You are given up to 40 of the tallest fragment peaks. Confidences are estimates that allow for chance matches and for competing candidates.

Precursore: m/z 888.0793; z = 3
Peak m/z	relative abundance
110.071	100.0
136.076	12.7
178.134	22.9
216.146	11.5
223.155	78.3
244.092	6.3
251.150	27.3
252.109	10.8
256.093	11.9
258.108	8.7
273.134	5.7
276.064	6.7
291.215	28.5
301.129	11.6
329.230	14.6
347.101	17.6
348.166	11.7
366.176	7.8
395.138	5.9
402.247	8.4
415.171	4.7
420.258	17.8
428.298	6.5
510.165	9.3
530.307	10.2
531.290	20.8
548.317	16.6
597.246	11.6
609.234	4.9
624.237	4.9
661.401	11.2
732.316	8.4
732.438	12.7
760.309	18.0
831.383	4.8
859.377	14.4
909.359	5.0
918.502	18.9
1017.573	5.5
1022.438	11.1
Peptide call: HIDC(cam)AYVYHNENEVGEAIQEK(itraq4) - 0.99
Mods: carbamidomethylation on C4 and an iTRAQ 4-plex tag on K21; Chemical formula: C112[13C]3H172N31[15N]O39S; Mass error: -3.4 ppm; Share of listed intensity explained: 87%; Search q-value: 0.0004; Order not shown by the fragments: H1-I2, C4-A5, H9-E13, G15-E16
Annotated peaks: 291.215 is y1, 420.258 is y2, 548.317 is y3, 661.401 is y4, 732.438 is y5, 918.502 is y7, 1017.573 is y8, 251.150 is b2, 366.176 is b3, 597.246 is b5, 760.309 is b6, 859.377 is b7, 1022.438 is b8, 402.247 is y2-18, 530.307 is y3-18, 531.290 is y3-17, 348.166 is b3-18, 223.155 is a2, 732.316 is a6, 831.383 is a7, 244.092 is int NE, 252.109 is int HN, 258.108 is int QE, 273.134 is int YH-28, 276.064 is int DC(cam), 301.129 is int YH, 347.101 is int DC(cam)A, 395.138 is int C(cam)AY, 415.171 is int YHN, 510.165 is int DC(cam)AY, 110.071 is immonium H, 136.076 is immonium Y

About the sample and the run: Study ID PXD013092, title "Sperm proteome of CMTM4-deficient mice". Origin (species): Mus musculus. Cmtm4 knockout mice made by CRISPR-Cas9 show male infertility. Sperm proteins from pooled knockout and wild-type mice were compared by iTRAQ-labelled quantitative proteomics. Experimental condition: material: sperm; itraq mix: Cmtm4 knockout and wild type. Digestion was done with trypsin. The data come from Q Exactive.